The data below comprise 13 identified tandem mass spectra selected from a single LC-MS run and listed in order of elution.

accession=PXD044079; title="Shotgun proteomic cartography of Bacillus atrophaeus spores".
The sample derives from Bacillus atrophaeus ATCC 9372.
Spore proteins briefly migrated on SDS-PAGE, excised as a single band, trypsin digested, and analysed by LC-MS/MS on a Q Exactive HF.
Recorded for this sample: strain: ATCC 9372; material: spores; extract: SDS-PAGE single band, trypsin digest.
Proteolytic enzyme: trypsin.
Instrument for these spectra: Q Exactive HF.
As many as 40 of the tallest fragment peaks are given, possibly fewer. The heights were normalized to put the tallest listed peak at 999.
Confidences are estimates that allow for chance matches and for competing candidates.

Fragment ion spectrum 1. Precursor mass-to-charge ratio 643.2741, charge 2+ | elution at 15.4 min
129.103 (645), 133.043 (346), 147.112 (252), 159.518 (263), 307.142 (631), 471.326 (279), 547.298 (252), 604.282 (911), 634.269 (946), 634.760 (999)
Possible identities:
1. QRFGDNC[+57.0215]TC[+57.0215]K [0.90]
Mods: carbamidomethylation on C7 and carbamidomethylation on C9
Calculated mass: 1284.5339 Da
Precursor mass error: -0.2 ppm
From protein: Metal-dependent hydrolase (BATR1942_01415, A0ABM5LTS1)
Species: Bacillus atrophaeus
Observed mass: 1284.534 Da
Fragment assignments:
147.112  y1+
307.142  y2+
604.282  b5+
129.103  y1-H2O+
634.269  precursor-H2O++
634.760  precursor-NH3++
133.043  Imm-C(cam)

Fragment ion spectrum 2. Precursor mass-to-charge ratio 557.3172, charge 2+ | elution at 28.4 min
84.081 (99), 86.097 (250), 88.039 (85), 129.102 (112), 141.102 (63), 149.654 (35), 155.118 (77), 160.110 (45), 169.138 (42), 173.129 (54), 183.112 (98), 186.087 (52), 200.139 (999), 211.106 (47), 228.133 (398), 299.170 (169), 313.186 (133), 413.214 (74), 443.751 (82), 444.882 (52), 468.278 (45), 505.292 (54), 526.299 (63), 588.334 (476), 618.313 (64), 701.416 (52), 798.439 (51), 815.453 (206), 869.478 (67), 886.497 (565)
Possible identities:
1. NIANLPSKEK [0.90]
Mods: none
Calculated mass: 1112.6190 Da
Precursor mass error: +0.8 ppm
From protein: Oxalate decarboxylase (BATR1942_14555, A0ABN3ZFJ5)
Species: Bacillus atrophaeus
Observed mass: 1112.620 Da
Fragment assignments:
588.334  y5+
701.416  y6+
815.453  y7+
886.497  y8+
443.751  y8++
228.133  b2+
299.170  b3+
413.214  b4+
526.299  b5+
129.102  y1-H2O+
798.439  y7-NH3+
869.478  y8-NH3+
211.106  b2-NH3+
200.139  a2+
186.087  int(AN)
313.186  int(PSK)
84.081  Imm-K-NH3
86.097  Imm-L/I

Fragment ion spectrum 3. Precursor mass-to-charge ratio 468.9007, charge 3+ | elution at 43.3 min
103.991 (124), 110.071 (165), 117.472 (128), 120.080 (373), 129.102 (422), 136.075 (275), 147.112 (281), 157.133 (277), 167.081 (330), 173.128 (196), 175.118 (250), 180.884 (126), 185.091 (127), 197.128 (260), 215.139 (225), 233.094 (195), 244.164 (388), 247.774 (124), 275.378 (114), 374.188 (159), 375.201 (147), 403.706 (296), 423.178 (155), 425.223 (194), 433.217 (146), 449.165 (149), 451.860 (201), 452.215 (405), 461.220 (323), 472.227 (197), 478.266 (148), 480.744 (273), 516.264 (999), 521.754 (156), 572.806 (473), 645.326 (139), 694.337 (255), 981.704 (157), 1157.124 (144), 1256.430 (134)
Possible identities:
1. EMLANVSAEERR [0.90]
Mods: none
Calculated mass: 1403.6827 Da
Precursor mass error: -1.7 ppm
From protein: MarR family transcriptional regulator (BATR1942_00620, A0ABM5LTK9)
Species: Bacillus atrophaeus
Observed mass: 1403.680 Da
Fragment assignments:
175.118  y1+
374.188  y6++
480.744  y8++
516.264  y9++
572.806  y10++
472.227  y8-NH3++
233.094  a2+

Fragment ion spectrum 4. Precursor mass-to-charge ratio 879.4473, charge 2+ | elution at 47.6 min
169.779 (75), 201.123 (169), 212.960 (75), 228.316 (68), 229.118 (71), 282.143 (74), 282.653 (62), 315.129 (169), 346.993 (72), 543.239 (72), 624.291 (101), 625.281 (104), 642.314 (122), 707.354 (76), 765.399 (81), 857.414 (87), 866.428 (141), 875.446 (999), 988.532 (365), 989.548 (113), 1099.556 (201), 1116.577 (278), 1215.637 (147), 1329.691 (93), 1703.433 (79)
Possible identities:
1. EVAENVQLPASDTEKK [0.90]
Mods: none
Calculated mass: 1756.8843 Da
Precursor mass error: -2.4 ppm
From protein: Peptide deformylase (def, A0ABN3Z844)
Species: Bacillus atrophaeus
Observed mass: 1756.880 Da
Fragment assignments:
707.354  y6+
875.446  y8+
988.532  y9+
1116.577  y10+
1215.637  y11+
1329.691  y12+
765.399  y14++
229.118  b2+
543.239  b5+
642.314  b6+
1099.556  y10-NH3+
282.143  b3-H2O+
624.291  b6-H2O+
625.281  b6-NH3+
866.428  b8-NH3+
201.123  a2+
315.129  int(AEN)

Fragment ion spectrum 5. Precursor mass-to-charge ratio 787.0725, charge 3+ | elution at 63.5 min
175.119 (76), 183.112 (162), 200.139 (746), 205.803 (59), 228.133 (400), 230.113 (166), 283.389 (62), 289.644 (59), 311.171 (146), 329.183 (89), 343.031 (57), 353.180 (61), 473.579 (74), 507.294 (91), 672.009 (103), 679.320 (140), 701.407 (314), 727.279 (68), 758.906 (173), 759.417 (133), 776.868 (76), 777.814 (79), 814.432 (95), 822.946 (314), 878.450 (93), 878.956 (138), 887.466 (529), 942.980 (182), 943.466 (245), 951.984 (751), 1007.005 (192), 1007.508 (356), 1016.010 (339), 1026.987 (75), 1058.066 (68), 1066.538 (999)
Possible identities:
1. NLTQEEQDQFLAEGRKPSIR [0.90]
Mods: none
Calculated mass: 2358.1928 Da
Precursor mass error: +1.2 ppm
From protein: Glutamate--tRNA ligase (gltX, A0ABN3ZL38)
Species: Bacillus atrophaeus
Observed mass: 2358.196 Da
Fragment assignments:
175.119  y1+
507.294  y9++
701.407  y12++
758.906  y13++
822.946  y14++
887.466  y15++
951.984  y16++
1016.010  y17++
1066.538  y18++
228.133  b2+
329.183  b3+
814.432  y14-NH3++
878.450  y15-H2O++
878.956  y15-NH3++
942.980  y16-H2O++
943.466  y16-NH3++
1007.005  y17-H2O++
1007.508  y17-NH3++
311.171  b3-H2O+
200.139  a2+
230.113  int(TQ)

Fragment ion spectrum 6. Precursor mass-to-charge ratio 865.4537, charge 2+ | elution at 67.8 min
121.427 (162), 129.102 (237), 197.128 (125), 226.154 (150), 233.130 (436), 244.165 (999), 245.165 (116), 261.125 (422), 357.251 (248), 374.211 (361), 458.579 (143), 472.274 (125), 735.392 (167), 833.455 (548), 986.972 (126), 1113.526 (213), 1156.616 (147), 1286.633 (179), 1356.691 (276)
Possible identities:
1. M[+15.9949]ILAENKEEAIDLPK [0.90]
Mods: oxidation on M1
Calculated mass: 1728.8968 Da
Precursor mass error: -2.3 ppm
From protein: Phosphoglucomutase (BATR1942_02255, A0ABN3Z9K5)
Species: Bacillus atrophaeus
Observed mass: 1728.893 Da
Fragment assignments:
244.165  y2+
357.251  y3+
472.274  y4+
1156.616  y10+
1356.691  y12+
735.392  y13++
261.125  b2+
374.211  b3+
129.102  y1-H2O+
226.154  y2-H2O+
197.128  b2-CH4SO+
233.130  a2+
833.455  precursor-CH4SO++

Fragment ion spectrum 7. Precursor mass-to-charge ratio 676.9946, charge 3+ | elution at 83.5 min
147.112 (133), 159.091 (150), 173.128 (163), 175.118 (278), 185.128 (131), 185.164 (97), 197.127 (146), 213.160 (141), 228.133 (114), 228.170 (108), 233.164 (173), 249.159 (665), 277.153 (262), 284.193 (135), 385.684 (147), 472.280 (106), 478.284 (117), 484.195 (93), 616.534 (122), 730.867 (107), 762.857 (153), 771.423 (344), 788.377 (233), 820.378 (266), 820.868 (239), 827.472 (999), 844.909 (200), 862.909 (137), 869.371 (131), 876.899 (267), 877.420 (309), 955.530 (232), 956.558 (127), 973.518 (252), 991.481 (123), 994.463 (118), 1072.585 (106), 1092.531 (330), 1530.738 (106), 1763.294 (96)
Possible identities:
1. IYIDGDM[+15.9949]ITNMSKDQLR [0.90]
Mods: oxidation on M7
Calculated mass: 2027.9656 Da
Precursor mass error: -1.8 ppm
From protein: Quaternary amine transport ATP-binding protein (BATR1942_20135, A0ABM5M468)
Species: Bacillus atrophaeus
Observed mass: 2027.962 Da
Fragment assignments:
175.118  y1+
991.481  y8+
1092.531  y9+
762.857  y13++
820.378  y14++
876.899  y15++
277.153  b2+
844.909  y15-CH4SO++
249.159  a2+

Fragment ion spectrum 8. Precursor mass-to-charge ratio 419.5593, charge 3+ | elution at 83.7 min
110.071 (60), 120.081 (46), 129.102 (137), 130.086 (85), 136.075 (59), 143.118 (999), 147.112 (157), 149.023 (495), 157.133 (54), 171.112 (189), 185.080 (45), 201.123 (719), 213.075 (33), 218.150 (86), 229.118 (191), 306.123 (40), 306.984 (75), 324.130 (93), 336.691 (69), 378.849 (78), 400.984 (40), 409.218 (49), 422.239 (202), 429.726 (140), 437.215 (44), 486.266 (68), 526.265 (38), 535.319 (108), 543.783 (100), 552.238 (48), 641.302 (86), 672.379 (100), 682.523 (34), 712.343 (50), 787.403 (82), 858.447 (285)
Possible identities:
1. GLDIADHIGFAK [0.99]
Mods: none
Calculated mass: 1255.6561 Da
Precursor mass error: -0.0 ppm
From protein: NADPH dehydrogenase (namA, A0ABM5LYM7)
Species: Bacillus atrophaeus
Observed mass: 1255.656 Da
Fragment assignments:
147.112  y1+
218.150  y2+
422.239  y4+
535.319  y5+
672.379  y6+
336.691  y6++
787.403  y7+
858.447  y8+
429.726  y8++
486.266  y9++
543.783  y10++
171.112  b2+
129.102  y1-H2O+
130.086  y1-NH3+
201.123  y2-NH3+
409.218  b8-H2O++
143.118  a2+
229.118  int(LD)
324.130  int(ADH)
437.215  int(IADH)
110.071  Imm-H
120.081  Imm-F

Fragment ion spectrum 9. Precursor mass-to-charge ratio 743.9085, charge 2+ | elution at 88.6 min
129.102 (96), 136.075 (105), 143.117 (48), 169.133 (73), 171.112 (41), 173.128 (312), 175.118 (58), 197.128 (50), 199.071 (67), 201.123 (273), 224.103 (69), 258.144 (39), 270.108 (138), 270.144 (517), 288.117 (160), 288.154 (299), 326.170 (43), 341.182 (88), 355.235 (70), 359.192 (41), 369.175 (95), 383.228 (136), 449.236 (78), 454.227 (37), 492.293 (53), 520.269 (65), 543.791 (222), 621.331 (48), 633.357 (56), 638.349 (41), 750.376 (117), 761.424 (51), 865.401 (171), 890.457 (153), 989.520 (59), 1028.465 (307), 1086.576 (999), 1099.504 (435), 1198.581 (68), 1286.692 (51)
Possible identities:
1. SLSIPVEQLASSQK [0.99]
Mods: none
Calculated mass: 1485.8039 Da
Precursor mass error: -1.0 ppm
From protein: Terpene family molecule synthase (BATR1942_08880, A0ABM5LY68)
Species: Bacillus atrophaeus
Observed mass: 1485.802 Da
Fragment assignments:
449.236  y4+
520.269  y5+
633.357  y6+
761.424  y7+
890.457  y8+
989.520  y9+
1086.576  y10+
543.791  y10++
1286.692  y12+
201.123  b2+
288.154  b3+
129.102  y1-H2O+
258.144  y2-NH3+
270.144  b3-H2O+
383.228  b4-H2O+
173.128  a2+
169.133  int(PV-CO)
197.128  int(PV)
326.170  int(PVE)
359.192  int(LASS)
454.227  int(PVEQ)
638.349  int(PVEQLA)
Looks chimeric with: ESAVAYDEEFLGR [z=2] - y1+ 175.118, b3+ 288.117, y4+ 492.293, y5+ 621.331, y6+ 750.376, y7+ 865.401, y8+ 1028.465, y9+ 1099.504

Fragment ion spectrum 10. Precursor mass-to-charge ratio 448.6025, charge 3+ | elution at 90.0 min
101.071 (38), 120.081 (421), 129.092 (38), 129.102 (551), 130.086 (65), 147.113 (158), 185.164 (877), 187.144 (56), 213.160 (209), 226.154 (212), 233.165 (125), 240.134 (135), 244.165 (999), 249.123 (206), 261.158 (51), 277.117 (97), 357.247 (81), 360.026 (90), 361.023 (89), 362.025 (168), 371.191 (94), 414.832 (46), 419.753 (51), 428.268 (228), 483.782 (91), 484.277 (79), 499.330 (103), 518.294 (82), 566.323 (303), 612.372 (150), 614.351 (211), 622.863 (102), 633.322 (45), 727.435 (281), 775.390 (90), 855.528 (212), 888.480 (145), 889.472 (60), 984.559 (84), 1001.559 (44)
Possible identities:
1. VLFEKLDAALPK [0.99]
Mods: none
Calculated mass: 1342.7860 Da
Precursor mass error: -0.3 ppm
From protein: Spore photoproduct lyase (BATR1942_04730, A0ABM5LVC8)
Species: Bacillus atrophaeus
Observed mass: 1342.786 Da
Fragment assignments:
147.113  y1+
244.165  y2+
357.247  y3+
614.351  y6+
727.435  y7+
855.528  y8+
428.268  y8++
566.323  y10++
622.863  y11++
213.160  b2+
129.102  y1-H2O+
130.086  y1-NH3+
226.154  y2-H2O+
419.753  y8-NH3++
483.782  y9-H2O++
484.277  y9-NH3++
185.164  a2+
233.165  int(LF-CO)
249.123  int(FE-CO)
261.158  int(LF)
277.117  int(FE)
371.191  int(LDAA)
518.294  int(LFEK)
120.081  Imm-F

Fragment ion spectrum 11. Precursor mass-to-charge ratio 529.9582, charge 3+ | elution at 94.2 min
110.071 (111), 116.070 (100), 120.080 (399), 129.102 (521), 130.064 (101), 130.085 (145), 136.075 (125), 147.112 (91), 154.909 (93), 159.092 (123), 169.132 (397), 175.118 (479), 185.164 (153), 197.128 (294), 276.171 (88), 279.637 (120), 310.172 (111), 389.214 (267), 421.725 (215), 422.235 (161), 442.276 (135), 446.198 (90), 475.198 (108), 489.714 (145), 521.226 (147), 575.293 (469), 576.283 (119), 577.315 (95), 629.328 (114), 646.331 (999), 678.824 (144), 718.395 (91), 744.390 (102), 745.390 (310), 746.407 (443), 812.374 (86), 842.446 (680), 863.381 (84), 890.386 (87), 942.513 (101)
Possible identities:
1. FKEEIVPVAWVDR [0.99]
Mods: none
Calculated mass: 1586.8457 Da
Precursor mass error: +4.5 ppm
From protein: acetyl-CoA C-acetyltransferase (BATR1942_10390, A0ABM5LYN8)
Species: Bacillus atrophaeus
Observed mass: 1586.853 Da
Fragment assignments:
175.118  y1+
389.214  y3+
575.293  y4+
646.331  y5+
745.390  y6+
842.446  y7+
421.725  y7++
276.171  b2+
746.407  b6+
422.235  b7++
942.513  b8+
279.637  y4-NH3++
629.328  b5-H2O+
169.132  int(VP-CO)
197.128  int(VP)
120.080  Imm-F
159.092  Imm-W

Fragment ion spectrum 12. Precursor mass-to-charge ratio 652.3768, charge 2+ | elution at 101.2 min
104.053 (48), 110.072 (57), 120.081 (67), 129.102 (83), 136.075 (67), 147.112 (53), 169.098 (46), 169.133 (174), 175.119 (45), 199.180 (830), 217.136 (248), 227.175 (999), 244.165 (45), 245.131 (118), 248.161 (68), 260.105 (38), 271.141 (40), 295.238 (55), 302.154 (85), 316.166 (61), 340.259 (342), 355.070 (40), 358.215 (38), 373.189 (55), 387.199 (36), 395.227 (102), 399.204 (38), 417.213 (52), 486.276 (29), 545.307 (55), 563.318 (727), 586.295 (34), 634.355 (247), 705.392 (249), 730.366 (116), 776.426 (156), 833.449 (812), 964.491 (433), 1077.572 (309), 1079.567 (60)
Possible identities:
1. LILMGAAAPAFTK [0.99]
Mods: none
Calculated mass: 1302.7370 Da
Precursor mass error: +1.6 ppm
From protein: Hydrolase (BATR1942_03085, A0ABN3Z6U3)
Species: Bacillus atrophaeus
Observed mass: 1302.739 Da
Fragment assignments:
147.112  y1+
248.161  y2+
395.227  y3+
563.318  y5+
634.355  y6+
705.392  y7+
776.426  y8+
833.449  y9+
964.491  y10+
1077.572  y11+
227.175  b2+
340.259  b3+
129.102  y1-H2O+
545.307  y5-H2O+
199.180  a2+
169.098  int(AP)
217.136  int(LM-CO)
245.131  int(LM)
260.105  int(MGA)
271.141  int(GAAA)
302.154  int(LMG)
316.166  int(PAF)
358.215  int(ILM)
373.189  int(LMGA)
387.199  int(APAF)
417.213  int(PAFT)
104.053  Imm-M
120.081  Imm-F

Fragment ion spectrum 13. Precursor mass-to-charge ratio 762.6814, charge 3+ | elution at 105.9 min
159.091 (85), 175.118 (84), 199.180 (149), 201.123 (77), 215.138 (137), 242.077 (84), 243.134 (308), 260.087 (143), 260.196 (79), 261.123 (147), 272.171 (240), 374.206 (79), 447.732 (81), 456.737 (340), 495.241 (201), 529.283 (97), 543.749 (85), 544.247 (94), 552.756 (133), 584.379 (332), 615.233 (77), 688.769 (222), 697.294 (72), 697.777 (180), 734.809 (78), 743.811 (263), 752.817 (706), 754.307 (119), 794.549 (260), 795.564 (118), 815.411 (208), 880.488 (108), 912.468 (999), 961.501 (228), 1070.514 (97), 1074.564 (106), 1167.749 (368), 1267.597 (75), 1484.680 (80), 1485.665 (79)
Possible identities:
1. DGSITGC[+57.0215]YFGASGTPGTQAWPR [0.90]
Mods: carbamidomethylation on C7
Calculated mass: 2285.0171 Da
Precursor mass error: +2.3 ppm
From protein: Uncharacterized protein (BATR1942_03655, A0ABM5LV06)
Species: Bacillus atrophaeus
Observed mass: 2285.022 Da
Fragment assignments:
175.118  y1+
272.171  y2+
529.283  y4+
815.411  y7+
912.468  y8+
456.737  y8++
260.087  b3+
447.732  y8-H2O++
242.077  b3-H2O+
159.091  Imm-W